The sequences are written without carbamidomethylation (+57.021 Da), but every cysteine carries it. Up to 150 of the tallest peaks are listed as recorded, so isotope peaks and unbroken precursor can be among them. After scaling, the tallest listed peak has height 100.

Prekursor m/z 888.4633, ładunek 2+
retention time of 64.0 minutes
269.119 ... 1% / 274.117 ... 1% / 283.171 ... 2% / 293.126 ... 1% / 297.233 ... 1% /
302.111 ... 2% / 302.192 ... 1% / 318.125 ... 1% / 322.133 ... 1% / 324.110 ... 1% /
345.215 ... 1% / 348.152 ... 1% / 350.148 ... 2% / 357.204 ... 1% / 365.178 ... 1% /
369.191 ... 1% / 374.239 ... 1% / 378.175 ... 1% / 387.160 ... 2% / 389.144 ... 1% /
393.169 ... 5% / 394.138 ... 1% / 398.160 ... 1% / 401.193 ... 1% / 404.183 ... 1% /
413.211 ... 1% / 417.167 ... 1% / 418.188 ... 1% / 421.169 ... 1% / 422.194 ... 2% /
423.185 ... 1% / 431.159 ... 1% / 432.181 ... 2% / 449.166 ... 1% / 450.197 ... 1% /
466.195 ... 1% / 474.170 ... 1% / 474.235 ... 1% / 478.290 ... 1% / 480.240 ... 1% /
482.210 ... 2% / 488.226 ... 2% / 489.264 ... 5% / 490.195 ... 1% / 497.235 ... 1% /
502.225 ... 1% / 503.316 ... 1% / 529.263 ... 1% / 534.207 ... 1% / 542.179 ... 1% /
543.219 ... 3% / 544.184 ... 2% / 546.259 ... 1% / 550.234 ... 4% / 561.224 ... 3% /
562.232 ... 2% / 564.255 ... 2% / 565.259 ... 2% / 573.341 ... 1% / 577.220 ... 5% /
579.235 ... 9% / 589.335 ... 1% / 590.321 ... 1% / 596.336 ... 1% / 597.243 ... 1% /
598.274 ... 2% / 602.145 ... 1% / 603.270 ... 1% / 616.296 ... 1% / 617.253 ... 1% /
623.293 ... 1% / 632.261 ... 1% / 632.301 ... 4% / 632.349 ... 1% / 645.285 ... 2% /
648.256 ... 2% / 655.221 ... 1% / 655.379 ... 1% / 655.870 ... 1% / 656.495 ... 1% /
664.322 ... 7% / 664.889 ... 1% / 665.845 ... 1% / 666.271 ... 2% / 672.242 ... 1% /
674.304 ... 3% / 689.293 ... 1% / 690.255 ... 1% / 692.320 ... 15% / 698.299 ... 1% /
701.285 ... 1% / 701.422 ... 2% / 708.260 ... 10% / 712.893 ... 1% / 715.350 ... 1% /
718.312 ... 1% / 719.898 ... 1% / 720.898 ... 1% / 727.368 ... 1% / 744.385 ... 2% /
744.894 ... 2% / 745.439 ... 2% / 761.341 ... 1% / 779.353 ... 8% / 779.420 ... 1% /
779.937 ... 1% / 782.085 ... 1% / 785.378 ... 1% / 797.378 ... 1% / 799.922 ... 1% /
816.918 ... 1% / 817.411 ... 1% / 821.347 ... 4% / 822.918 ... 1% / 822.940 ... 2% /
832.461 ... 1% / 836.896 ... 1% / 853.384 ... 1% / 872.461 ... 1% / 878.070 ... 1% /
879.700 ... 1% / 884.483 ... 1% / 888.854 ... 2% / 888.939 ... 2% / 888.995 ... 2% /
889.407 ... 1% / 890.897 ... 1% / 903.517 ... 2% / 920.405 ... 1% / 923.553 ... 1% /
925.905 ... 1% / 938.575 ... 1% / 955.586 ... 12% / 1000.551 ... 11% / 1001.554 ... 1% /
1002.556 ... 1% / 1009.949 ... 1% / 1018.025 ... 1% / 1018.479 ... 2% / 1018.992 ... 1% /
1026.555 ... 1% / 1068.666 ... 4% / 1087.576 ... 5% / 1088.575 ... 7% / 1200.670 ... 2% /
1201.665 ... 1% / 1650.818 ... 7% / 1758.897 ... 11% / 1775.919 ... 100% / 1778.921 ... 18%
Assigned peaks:
m/z 503.316: y4
m/z 632.349: y5 +E
m/z 745.439: y6 +I
m/z 955.586: y8 +PI
m/z 478.290: y8^2+
m/z 1068.666: y9 +L
m/z 779.420: y13^2+
m/z 822.940: y14^2+ +S
m/z 449.166: b4
m/z 577.220: b5 +Q
m/z 708.260: b6 +M
m/z 821.347: b7 +L
m/z 357.204: y3-18
m/z 655.379: y11-18^2+
m/z 655.870: y11-17^2+
m/z 719.898: y12-18^2+
m/z 302.111: b3-18
m/z 431.159: b4-18
m/z 690.255: b6-18
m/z 421.169: a4
m/z 1775.919: precursor
Best candidate: MSTEQMLPIIEKLDK (confidence 0.90)
Molecular formula: C77H134N18O25S2; Theoretical neutral mass: 1774.9209 Da; Matched intensity: 37%; Cleavages seen: 9 of 14; Observed mass: 1774.912 Da; Residues whose order the peaks leave open: T3-E4, P8-I9, K12-K15

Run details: The protease here was trypsin.